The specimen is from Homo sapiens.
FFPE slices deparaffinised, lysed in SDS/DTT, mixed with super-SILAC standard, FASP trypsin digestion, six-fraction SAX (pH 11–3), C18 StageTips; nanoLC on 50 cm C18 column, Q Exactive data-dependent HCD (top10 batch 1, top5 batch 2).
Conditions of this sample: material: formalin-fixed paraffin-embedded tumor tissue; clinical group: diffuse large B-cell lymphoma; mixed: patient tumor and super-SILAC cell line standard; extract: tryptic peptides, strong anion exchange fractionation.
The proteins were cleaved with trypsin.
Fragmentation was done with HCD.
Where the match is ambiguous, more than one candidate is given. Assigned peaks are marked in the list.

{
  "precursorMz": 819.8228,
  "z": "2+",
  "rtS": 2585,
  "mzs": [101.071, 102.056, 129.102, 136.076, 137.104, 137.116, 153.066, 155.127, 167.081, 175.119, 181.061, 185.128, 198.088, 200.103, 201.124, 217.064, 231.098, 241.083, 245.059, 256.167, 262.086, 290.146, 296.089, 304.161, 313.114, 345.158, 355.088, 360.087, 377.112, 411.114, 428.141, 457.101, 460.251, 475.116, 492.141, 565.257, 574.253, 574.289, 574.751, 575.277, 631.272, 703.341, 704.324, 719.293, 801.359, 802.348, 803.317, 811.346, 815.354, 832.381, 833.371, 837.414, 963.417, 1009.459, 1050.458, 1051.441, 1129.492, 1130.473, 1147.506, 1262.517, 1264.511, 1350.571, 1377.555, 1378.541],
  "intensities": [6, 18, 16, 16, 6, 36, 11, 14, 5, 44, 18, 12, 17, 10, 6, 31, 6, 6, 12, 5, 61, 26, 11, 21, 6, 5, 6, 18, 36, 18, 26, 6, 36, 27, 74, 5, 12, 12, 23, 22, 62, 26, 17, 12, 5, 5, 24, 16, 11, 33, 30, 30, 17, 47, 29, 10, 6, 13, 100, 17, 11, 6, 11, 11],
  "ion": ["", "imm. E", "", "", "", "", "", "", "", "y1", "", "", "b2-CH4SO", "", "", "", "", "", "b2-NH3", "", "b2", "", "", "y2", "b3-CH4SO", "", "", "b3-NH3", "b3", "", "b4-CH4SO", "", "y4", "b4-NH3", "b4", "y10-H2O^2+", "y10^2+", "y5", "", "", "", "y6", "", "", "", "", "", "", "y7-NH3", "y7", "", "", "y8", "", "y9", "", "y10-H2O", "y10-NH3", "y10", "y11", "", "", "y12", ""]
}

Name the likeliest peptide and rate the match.
M(ox)NDDPSMEENGVER
Match confidence: 0.99
Other possibilities: none